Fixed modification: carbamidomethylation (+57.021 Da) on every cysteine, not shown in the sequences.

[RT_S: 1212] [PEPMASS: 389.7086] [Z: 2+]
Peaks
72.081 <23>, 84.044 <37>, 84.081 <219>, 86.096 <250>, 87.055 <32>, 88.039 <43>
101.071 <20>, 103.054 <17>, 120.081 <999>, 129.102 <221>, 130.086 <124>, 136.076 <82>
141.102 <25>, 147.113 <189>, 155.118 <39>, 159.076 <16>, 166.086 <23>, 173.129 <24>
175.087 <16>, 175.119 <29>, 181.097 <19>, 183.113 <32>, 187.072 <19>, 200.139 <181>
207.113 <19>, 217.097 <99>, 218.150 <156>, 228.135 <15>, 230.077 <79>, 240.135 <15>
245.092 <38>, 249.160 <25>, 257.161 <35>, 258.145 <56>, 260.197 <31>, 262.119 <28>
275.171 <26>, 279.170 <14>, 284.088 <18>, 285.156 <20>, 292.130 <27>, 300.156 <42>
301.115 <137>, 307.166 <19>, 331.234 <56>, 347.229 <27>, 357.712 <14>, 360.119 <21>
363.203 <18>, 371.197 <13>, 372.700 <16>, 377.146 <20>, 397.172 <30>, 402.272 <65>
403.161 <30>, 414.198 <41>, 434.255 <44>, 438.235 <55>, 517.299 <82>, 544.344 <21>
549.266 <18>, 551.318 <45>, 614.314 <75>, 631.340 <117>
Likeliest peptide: FNDALAK, probability 0.50; FNDAIAK, probability 0.50
The sequence fits with Ile and with Leu.
Annotated peaks for the first candidate: 147.113 y1 | 218.150 y2 | 331.234 y3 | 402.272 y4 | 517.299 y5 | 631.340 y6 | 262.119 b2 | 377.146 b3 | 129.102 y1-H2O | 130.086 y1-NH3 | 200.139 y2-H2O | 614.314 y6-NH3 | 307.166 y6-H2O++ | 245.092 b2-NH3 | 360.119 b3-NH3 | 159.076 int DA-CO | 187.072 int DA | 230.077 int ND | 300.156 int DAL | 301.115 int NDA | 414.198 int NDAL | 84.081 immonium K-NH3 | 86.096 immonium L/I | 87.055 immonium N | 88.039 immonium D | 120.081 immonium F

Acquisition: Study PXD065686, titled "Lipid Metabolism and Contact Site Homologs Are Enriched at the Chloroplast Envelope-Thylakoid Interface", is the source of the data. Material from Lathyrus oleraceus was analysed. Experimental condition: material: chloroplast membrane fraction; extract: sucrose gradient membrane fraction, in-gel tryptic digest. Enzymatic digestion was performed using trypsin. Instrument of acquisition: Orbitrap Eclipse.